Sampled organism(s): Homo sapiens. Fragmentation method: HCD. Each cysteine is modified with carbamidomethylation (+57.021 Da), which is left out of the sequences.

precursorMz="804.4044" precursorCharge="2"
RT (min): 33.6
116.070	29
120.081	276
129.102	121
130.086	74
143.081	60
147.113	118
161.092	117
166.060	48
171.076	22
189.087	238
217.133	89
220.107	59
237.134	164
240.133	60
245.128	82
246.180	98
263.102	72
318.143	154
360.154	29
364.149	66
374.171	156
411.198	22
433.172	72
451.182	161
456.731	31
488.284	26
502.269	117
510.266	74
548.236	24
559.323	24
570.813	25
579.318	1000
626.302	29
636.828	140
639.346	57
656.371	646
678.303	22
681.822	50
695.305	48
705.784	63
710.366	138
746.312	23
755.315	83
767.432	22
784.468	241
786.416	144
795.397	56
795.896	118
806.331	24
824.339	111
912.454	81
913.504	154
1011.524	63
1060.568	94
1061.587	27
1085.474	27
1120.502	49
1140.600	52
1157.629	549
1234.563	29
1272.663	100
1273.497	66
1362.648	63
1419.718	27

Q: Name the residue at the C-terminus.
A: K = lysine.

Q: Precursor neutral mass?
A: 1606.794 Da, i.e. (m/z − 1.00728) × 2.

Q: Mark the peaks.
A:
147.11 y1
246.18 y2
488.28 y4
559.32 y5
656.37 y6
784.47 y7
913.50 y8
1060.57 y9
1157.63 y10
579.32 y10++
1272.66 y11
636.83 y11++
1419.72 y12
710.37 y12++
189.09 b2
451.18 b4
548.24 b5
695.31 b6
824.34 b7
1234.56 b11
1362.65 b12
681.82 b12++
129.10 y1-H2O
130.09 y1-NH3
639.35 y6-NH3
767.43 y7-NH3
1140.60 y10-NH3
570.81 y10-NH3++
171.08 b2-H2O
318.14 b3-H2O
433.17 b4-H2O
806.33 b7-H2O
161.09 a2
795.40 precursor-H2O++
795.90 precursor-NH3++
217.13 PF-CO internal
245.13 PF internal
263.10 FD internal
360.15 FDP internal
364.15 TFD internal
374.17 PFE internal
411.20 PANQ internal
502.27 PFEK internal
510.27 PANQV internal
120.08 imm. F

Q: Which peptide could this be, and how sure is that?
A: STFDPFEKPANQVK, probability 0.99

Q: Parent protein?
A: Cyclin-dependent kinase 14 (CDK14, O94921), residues 78 to 91.

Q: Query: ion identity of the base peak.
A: You are looking at y10++ at m/z 579.318, which corresponds to the last 10 residues (PFEKPANQVK), charge 2+.

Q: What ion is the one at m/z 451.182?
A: m/z 451.182 is assigned as b4, that is, the first 4 residues (STFD), charge 1+.

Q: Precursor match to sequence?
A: Taking 804.4068 as the calculated m/z, the error equals -3.0 ppm.